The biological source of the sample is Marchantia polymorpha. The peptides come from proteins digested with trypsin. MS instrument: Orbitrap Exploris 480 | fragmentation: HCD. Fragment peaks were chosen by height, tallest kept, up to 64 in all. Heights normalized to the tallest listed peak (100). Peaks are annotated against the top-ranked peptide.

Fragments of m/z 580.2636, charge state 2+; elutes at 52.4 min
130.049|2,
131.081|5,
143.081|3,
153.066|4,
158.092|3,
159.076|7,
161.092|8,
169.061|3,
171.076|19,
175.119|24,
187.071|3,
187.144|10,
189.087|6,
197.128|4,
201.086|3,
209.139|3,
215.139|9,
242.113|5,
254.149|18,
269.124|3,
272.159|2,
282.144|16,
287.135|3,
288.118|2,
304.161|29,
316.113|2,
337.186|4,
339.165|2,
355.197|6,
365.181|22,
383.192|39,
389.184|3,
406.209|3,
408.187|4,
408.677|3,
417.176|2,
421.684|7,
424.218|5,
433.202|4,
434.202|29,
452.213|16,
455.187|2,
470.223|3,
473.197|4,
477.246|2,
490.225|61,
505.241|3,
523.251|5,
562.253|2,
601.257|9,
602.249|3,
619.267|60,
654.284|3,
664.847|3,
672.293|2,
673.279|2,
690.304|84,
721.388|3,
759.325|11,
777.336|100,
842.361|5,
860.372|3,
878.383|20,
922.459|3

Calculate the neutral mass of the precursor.
Multiplying (m/z − 1.00728) by 2 gives a neutral mass of 1158.513 Da.

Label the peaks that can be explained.
175.119 [y1], 304.161 [y2], 433.202 [y3], 490.225 [y4], 619.267 [y5], 690.304 [y6], 777.336 [y7], 878.383 [y8], 169.061 [b2], 282.144 [b3], 383.192 [b4], 470.223 [b5], 158.092 [y1-NH3], 287.135 [y2-NH3], 473.197 [y4-NH3], 601.257 [y5-H2O], 672.293 [y6-H2O], 673.279 [y6-NH3], 759.325 [y7-H2O], 860.372 [y8-H2O], 365.181 [b4-H2O], 452.213 [b5-H2O], 523.251 [b6-H2O], 254.149 [a3], 355.197 [a4], 131.081 [internal SA-CO], 159.076 [internal SA], 161.092 [internal TS-CO], 171.076 [internal TS-H2O], 187.071 [internal EG], 187.144 [internal LT-CO], 189.087 [internal TS], 197.128 [internal LT-H2O], 201.086 [internal AE], 215.139 [internal LT], 272.159 [internal GLT], 288.118 [internal SAE], 316.113 [internal EGE]

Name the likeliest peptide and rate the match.
(-17.03)-QGLTSAEGEER - 0.99

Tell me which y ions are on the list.
y1, y2, y3, y4, y5, y6, y7 and y8.

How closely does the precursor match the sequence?
Using the theoretical m/z of 580.2649, one obtains an error of -2.3 ppm.

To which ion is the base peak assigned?
m/z 777.336 corresponds to y7, i.e. the last 7 residues (SAEGEER), charge 1+.

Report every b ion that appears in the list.
b2, b3, b4 and b5.